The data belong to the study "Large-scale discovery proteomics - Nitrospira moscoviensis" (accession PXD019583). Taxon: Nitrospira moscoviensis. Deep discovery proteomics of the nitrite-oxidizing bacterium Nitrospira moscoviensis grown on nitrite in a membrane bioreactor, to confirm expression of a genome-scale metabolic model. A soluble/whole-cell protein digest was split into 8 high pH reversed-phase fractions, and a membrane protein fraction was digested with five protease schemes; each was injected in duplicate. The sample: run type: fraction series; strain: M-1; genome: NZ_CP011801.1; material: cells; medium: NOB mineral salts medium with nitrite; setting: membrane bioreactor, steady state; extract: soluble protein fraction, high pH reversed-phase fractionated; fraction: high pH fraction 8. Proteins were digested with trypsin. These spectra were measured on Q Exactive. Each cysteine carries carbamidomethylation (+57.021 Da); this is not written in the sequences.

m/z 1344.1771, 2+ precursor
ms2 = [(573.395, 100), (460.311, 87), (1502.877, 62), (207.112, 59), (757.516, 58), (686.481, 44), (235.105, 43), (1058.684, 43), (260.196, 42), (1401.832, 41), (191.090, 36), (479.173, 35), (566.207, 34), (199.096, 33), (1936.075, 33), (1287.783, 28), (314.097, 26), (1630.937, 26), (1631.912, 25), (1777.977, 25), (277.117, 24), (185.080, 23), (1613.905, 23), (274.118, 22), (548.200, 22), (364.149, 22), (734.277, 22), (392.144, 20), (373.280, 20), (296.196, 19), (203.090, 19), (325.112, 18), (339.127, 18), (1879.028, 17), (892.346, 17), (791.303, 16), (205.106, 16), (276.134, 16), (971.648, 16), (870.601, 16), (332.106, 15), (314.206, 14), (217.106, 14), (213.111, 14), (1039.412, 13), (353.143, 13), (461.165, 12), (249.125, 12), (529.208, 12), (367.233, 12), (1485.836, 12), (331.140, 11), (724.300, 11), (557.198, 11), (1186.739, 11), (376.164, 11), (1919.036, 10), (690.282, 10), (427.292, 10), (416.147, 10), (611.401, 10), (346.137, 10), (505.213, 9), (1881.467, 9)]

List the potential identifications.
SFEDSWGTFQTNTQSTLAILSLIK
How sure: firm

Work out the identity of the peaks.
a2 at 207.112, b2 at 235.105, y2 at 260.196, SW internal at 274.118, FQ internal at 276.134, FE internal at 277.117, ILS-H2O internal at 296.196, EDS-H2O internal at 314.097, ILS internal at 314.206, SWG internal at 331.140, EDS internal at 332.106, b3-H2O at 346.137, b3 at 364.149, y3 at 373.280, FED internal at 392.144, ILSL internal at 427.292, y4 at 460.311, b4-H2O at 461.165, b4 at 479.173, b5-H2O at 548.200, b5 at 566.207, y5 at 573.395, y6 at 686.481, b6-H2O at 734.277, y7 at 757.516, b7-H2O at 791.303, y8 at 870.601, b8-H2O at 892.346, y9 at 971.648, b9-H2O at 1039.412, y10 at 1058.684, y11 at 1186.739, y12 at 1287.783, y13 at 1401.832, y14-NH3 at 1485.836, y14 at 1502.877, y15-NH3 at 1613.905, y15 at 1630.937, y17 at 1879.028, y18-NH3 at 1919.036, y18 at 1936.075

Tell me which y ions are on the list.
y2, y3, y4, y5, y6, y7, y8, y9, y10, y11, y12, y13, y14, y15, y17 and y18.

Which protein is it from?
GDP-mannose 4,6-dehydratase (MUR, A0A0K2GG12), residues 98 to 121.

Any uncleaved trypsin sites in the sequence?
None were missed.